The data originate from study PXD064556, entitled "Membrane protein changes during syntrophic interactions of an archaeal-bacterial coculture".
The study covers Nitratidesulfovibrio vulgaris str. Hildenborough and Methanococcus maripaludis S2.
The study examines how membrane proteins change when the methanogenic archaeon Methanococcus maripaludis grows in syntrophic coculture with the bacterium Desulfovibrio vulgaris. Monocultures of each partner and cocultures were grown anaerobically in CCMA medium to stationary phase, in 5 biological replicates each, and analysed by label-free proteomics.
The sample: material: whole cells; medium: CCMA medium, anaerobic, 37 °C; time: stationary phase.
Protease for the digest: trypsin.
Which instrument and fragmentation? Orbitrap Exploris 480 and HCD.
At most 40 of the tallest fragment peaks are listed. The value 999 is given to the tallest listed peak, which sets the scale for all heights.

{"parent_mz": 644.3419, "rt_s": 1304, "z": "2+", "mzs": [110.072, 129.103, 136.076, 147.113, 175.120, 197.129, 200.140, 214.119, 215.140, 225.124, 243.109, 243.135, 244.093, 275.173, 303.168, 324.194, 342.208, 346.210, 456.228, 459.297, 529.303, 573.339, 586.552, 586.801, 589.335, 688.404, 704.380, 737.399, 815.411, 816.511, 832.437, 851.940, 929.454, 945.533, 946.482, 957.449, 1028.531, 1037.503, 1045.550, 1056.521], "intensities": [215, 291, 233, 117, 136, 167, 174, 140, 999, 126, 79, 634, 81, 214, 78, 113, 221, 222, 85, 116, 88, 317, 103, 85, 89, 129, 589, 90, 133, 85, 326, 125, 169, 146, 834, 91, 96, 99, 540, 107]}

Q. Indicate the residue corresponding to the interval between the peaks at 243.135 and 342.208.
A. The gap comes to 99.073. The residue that fits is valine (V), residue mass 99.068.

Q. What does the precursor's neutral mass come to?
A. Applying (m/z − 1.00728) × 2 yields 1286.669 Da.

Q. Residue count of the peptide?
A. It has 12 residues.

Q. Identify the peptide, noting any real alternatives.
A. EIVNQMNLAGAK (0.99)

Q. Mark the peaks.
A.
- 147.113: y1
- 275.173: y3
- 346.210: y4
- 459.297: y5
- 573.339: y6
- 704.380: y7
- 832.437: y8
- 946.482: y9
- 1045.550: y10
- 243.135: b2
- 342.208: b3
- 129.103: y1-H2O
- 200.140: y2-H2O
- 815.411: y8-NH3
- 929.454: y9-NH3
- 1028.531: y10-NH3
- 225.124: b2-H2O
- 324.194: b3-H2O
- 215.140: a2
- 214.119: internal VN
- 243.109: internal NQ